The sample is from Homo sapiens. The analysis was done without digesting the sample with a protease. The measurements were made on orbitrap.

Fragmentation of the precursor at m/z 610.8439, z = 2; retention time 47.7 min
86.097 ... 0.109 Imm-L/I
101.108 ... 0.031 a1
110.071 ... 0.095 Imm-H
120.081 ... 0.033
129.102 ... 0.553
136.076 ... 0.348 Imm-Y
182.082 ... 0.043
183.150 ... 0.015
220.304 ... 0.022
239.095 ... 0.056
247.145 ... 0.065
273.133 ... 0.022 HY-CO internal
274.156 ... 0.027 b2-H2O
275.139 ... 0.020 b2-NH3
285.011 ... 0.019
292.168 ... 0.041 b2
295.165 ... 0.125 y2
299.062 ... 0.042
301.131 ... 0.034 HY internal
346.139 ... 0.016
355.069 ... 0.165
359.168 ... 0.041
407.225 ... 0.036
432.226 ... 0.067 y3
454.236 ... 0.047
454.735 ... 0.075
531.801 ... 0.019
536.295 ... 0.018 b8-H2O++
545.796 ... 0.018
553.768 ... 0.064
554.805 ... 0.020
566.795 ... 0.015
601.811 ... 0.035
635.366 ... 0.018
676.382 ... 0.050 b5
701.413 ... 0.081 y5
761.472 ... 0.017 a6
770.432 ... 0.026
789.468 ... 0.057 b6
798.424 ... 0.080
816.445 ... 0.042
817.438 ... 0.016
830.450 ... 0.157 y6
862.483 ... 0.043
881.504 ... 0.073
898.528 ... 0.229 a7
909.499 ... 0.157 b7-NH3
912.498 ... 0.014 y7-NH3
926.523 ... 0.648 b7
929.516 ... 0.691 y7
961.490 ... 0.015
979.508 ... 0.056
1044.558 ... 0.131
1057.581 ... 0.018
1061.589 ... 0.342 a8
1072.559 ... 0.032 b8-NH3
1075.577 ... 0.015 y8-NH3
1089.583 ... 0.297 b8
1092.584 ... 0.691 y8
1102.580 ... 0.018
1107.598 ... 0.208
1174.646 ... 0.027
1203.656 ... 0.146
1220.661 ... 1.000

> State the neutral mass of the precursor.
1219.673 Da, calculated as (m/z − 1.00728) × 2.

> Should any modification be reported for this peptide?
The answer is no.

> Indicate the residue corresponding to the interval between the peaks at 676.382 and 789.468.
With a residue mass of 113.084, leucine or isoleucine (L/I) matches the gap of 113.086.

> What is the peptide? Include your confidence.
KYVERIHYI
Certainty: confident
Runners-up: n/a

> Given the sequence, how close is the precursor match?
The theoretical m/z is 610.8429, which gives an error of +1.6 ppm.

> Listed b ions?
b2, b5, b6, b7 and b8.

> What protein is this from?
Heme oxygenase 2 (HMOX2, P30519), residues 133 to 141.